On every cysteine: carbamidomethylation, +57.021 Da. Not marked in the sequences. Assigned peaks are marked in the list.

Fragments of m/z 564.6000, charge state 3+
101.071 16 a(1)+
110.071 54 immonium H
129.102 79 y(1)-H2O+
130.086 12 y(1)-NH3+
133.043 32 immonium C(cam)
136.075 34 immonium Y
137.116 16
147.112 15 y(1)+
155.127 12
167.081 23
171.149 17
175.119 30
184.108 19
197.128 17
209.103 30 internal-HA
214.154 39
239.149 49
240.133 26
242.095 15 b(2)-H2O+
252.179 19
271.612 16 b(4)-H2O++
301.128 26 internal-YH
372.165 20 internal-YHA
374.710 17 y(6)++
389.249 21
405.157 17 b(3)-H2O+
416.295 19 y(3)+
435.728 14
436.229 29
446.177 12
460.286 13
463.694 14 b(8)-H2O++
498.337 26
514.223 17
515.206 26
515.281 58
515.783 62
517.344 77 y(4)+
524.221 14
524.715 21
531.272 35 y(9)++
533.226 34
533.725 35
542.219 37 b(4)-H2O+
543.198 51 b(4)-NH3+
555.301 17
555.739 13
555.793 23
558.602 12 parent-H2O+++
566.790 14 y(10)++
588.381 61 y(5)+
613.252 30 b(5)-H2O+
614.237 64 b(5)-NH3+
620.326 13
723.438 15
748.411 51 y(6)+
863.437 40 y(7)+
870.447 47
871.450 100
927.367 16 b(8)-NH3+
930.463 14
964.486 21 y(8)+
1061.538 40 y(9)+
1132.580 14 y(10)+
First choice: QMYHAPTDCATIRK, strong
Modifications: only the fixed ones
Elemental formula: C71H114N22O22S2
Calculated mass: 1690.7919 Da
Mass error: -8.1 ppm
Share of listed intensity explained: 52%
Cleavages seen: 9 of 13
Source protein: E3 ubiquitin-protein ligase ARIH2 (ARIH2, O95376)
Organism: Homo sapiens
Observed mass: 1690.778 Da
Residues the ladder does not order: Q1-H4, I12-R13

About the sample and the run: Organism(s): Homo sapiens. Proteolysis was carried out with trypsin. Fragmentation was done with HCD.